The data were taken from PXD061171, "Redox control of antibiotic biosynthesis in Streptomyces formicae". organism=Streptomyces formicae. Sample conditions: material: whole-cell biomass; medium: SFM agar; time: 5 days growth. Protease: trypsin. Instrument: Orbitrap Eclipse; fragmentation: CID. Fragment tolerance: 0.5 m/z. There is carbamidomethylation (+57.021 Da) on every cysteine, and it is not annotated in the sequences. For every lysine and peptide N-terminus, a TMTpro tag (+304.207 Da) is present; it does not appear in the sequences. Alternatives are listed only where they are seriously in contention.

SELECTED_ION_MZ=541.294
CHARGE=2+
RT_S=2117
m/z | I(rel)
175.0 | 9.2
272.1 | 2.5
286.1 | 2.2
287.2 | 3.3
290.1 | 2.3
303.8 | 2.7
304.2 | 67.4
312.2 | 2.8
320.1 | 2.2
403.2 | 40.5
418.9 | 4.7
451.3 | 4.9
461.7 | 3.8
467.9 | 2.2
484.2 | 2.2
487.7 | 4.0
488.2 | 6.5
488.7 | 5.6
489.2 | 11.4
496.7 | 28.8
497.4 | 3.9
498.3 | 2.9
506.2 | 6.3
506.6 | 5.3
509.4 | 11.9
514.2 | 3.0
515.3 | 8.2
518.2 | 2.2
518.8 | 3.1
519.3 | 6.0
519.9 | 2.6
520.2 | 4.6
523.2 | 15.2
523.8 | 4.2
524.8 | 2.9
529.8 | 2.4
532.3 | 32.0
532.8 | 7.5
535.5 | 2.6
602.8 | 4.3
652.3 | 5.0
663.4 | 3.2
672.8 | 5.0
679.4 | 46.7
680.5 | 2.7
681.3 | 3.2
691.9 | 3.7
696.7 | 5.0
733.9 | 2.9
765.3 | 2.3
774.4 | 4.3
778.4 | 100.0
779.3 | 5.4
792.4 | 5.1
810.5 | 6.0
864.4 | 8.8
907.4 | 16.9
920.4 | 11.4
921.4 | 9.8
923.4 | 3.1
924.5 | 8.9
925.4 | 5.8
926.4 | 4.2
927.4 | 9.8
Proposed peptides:
1) SGTLDER (prob. 90%)
Modifications: only the fixed ones
Elemental formula: C38[13C]7H77N11[15N]2O17
Backbone bonds with an ion: 3 of 6
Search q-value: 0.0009
Source protein: Putative secreted peptidase (KY5_2507c, A0A291Q7P9)
Protein's organism: Streptomyces formicae
Order taken from the database: S1-L4
Assignments: y1 (175.0); y2 (304.2); b4 (663.4); b5 (778.4); b6 (907.4); y2-H2O (286.1); y2-NH3 (287.2); y4-H2O (514.2); y4-NH3 (515.3); b5 13C (779.3)